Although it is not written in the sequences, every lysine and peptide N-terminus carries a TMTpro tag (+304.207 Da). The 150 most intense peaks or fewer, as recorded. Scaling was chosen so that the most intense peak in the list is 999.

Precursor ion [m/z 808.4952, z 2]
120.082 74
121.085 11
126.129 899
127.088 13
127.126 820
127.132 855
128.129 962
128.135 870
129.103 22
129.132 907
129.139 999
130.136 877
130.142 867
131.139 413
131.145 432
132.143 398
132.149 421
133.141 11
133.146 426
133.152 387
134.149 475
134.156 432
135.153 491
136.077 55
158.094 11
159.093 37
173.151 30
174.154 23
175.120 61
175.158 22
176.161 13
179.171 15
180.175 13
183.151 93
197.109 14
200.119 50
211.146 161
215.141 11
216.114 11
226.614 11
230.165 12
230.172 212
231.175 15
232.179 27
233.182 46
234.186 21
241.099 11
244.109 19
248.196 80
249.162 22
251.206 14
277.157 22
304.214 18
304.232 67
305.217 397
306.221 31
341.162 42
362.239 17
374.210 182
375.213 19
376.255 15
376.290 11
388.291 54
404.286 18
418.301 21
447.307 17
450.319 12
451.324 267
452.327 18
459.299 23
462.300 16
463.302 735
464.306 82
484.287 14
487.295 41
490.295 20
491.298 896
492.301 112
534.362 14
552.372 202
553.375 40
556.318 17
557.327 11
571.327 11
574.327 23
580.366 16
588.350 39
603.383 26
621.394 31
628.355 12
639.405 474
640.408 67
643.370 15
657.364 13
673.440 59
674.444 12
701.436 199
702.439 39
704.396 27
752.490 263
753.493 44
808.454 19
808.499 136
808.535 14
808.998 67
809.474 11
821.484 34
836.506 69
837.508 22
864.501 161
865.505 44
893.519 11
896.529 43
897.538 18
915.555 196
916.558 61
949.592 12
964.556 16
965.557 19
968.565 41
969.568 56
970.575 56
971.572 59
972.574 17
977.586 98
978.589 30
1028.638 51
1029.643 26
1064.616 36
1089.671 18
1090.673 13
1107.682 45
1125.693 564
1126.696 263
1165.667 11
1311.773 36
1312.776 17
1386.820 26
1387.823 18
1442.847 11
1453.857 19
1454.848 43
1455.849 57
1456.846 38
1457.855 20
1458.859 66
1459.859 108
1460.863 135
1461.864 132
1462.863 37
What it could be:
1. WPLYLSTK, probability 99%
Modifications: only the fixed ones | Molecular formula: C66[13C]14H124N12[15N]4O18 | Mass error: +7.9 ppm | Cleavages seen: 7 of 7 | Stretches of unproven order: none
Annotated peaks:
reporter ion 126.129
reporter ion 127.126
reporter ion 127.132
reporter ion 128.129
reporter ion 128.135
reporter ion 129.132
reporter ion 129.139
reporter ion 130.136
reporter ion 130.142
reporter ion 131.139
reporter ion 131.145
reporter ion 132.143
reporter ion 132.149
reporter ion 133.141
reporter ion 133.146
reporter ion 133.152
reporter ion 134.149
reporter ion 134.156
reporter ion 135.153
imm(Y) 136.077
imm(W) 159.093
int. PL-CO 183.151
int. PL 211.146
int. LY-CO 249.162
int. LY 277.157
intact tag 305.217
intact tag M+1 306.221
int. PLY 374.210
int. PLY M+1 375.213
y1 451.324
y1 M+1 452.327
a1 463.302
a1 M+1 464.306
int. PLYL 487.295
b1 491.298
b1 M+1 492.301
y2-H2O 534.362
y2 552.372
y2 M+1 553.375
int. PLYLS 574.327
b2 588.350
y3-H2O 621.394
y3 639.405
y3 M+1 640.408
a3 673.440
a3 M+1 674.444
b3 701.436
b3 M+1 702.439
y4 752.490
y4 M+1 753.493
p++ 808.499
p++ M+1 808.998
a4 836.506
a4 M+1 837.508
b4 864.501
b4 M+1 865.505
y5 915.555
y5 M+1 916.558
a5 949.592
b5 977.586
b5 M+1 978.589
y6 1028.638
y6 M+1 1029.643
b6 1064.616
y7-H2O 1107.682
y7 1125.693
y7 M+1 1126.696
b7 1165.667

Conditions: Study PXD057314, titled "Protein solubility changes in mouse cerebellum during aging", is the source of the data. Sample: Mus musculus. Sample details: run type: fraction series; material: cerebellum; fraction: 54. Proteolysis: trypsin. Data were collected with HCD fragmentation on Orbitrap Exploris 480.